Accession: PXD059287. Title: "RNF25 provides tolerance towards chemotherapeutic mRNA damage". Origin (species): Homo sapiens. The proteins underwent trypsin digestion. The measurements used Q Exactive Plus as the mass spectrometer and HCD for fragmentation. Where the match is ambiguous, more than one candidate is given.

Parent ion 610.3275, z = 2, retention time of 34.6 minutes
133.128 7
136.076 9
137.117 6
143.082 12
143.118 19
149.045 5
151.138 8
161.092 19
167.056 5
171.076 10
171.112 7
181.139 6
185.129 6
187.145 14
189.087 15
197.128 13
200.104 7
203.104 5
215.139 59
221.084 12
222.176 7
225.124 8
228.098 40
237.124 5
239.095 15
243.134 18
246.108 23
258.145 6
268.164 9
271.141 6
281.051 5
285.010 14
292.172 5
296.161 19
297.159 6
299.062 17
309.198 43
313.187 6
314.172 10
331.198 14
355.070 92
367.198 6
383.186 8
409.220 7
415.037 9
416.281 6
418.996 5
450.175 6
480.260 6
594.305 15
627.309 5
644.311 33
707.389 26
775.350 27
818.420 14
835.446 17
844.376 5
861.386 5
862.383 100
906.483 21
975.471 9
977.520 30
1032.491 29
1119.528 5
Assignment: ELAAQLNEEAK[+4.0251]
Probability correct: 0.99
Precursor error: +0.9 ppm | Explained intensity: 29% | Cleavages seen: 8 of 10 | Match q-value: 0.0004 | Protein match: FACT complex subunit SPT16 (SUPT16H, Q9Y5B9) | Residues: 480-490 | Taxon: Homo sapiens | Observed mass: 1218.640 Da
Assigned peaks:
  151.138 y1
  222.176 y2
  480.260 y4
  594.305 y5
  707.389 y6
  835.446 y7
  906.483 y8
  977.520 y9
  243.134 b2
  314.172 b3
  133.128 y1-H2O
  818.420 y7-NH3
  409.220 y7-H2O^2
  225.124 b2-H2O
  296.161 b3-H2O
  367.198 b4-H2O
  215.139 a2
  271.141 internal-AAQ
  313.187 internal-AQL